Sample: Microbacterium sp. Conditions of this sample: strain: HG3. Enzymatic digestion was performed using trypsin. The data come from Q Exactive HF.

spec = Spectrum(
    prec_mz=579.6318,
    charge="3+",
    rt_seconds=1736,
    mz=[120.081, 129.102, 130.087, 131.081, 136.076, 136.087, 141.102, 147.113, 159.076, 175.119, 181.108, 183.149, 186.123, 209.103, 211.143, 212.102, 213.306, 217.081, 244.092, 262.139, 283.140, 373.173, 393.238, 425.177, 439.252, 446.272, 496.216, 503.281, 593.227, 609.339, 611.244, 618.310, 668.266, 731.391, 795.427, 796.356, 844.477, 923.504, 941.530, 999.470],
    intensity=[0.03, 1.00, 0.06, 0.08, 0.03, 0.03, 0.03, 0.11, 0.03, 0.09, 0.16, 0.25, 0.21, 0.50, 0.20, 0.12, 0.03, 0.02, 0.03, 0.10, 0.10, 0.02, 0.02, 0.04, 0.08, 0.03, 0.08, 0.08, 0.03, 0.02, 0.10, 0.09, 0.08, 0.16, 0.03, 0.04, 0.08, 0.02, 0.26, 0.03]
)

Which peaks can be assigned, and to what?
147.113 = y1 | 262.139 = y2 | 503.281 = y4 | 618.310 = y5 | 731.391 = y6 | 844.477 = y7 | 941.530 = y8 | 209.103 = b2 | 425.177 = b4 | 496.216 = b5 | 611.244 = b6 | 668.266 = b7 | 796.356 = b8 | 129.102 = y1-18 | 130.087 = y1-17 | 373.173 = y3-17 | 593.227 = b6-18 | 181.108 = a2 | 183.149 = int PL-28 | 186.123 = int GK | 211.143 = int PL | 217.081 = int TD | 244.092 = int QD | 439.252 = int PLID

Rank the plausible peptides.
HATDADGKPLIDLQDK
Assignment confidence: confident, 99%

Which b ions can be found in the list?
b2, b4, b5, b6, b7 and b8.